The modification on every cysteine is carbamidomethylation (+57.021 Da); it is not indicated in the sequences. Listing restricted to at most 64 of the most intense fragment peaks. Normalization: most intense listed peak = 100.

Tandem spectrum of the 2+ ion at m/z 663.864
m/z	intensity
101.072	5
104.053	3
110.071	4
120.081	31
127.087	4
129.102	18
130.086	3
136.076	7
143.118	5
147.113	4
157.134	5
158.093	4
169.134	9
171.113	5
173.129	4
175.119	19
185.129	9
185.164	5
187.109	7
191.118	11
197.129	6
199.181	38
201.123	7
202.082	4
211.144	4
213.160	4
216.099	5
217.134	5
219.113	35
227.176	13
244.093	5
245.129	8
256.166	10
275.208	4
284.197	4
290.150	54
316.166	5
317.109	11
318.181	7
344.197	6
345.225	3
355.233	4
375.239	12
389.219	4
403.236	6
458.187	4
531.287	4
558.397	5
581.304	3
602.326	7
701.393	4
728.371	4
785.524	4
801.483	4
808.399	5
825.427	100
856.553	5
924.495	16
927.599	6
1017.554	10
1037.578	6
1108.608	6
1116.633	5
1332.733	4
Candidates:
1) FAALVPFATSFR (confidence 0.99)
Modifications: none; Molecular formula: C65H95N15O15; Share of listed intensity explained: 63%; Bond coverage: 7 of 11; From protein: Eukaryotic translation initiation factor 3 subunit A (DPMN_164992, A0A9D4EW33); Protein positions: 451-462; Protein's organism: Dreissena polymorpha; Neutral mass: 1325.713 Da
Labelled peaks: 175.119 [y1] | 581.304 [y5] | 728.371 [y6] | 825.427 [y7] | 924.495 [y8] | 1037.578 [y9] | 1108.608 [y10] | 219.113 [b2] | 290.150 [b3] | 403.236 [b4] | 158.093 [y1-17] | 808.399 [y7-17] | 191.118 [a2] | 375.239 [a4] | 157.134 [AL-28 internal] | 169.134 [VP-28 internal] | 185.129 [AL internal] | 185.164 [LV-28 internal] | 197.129 [VP internal] | 213.160 [LV internal] | 217.134 [PF-28 internal] | 245.129 [PF internal] | 256.166 [AAL internal] | 284.197 [ALV internal] | 316.166 [PFA internal] | 344.197 [VPF internal] | 355.233 [AALV internal] | 120.081 [F immonium]

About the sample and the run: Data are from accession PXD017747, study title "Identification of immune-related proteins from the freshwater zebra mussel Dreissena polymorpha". The sample comes from Dreissena polymorpha. Cleaved with trypsin. Tandem mass spectra were obtained on Q Exactive HF.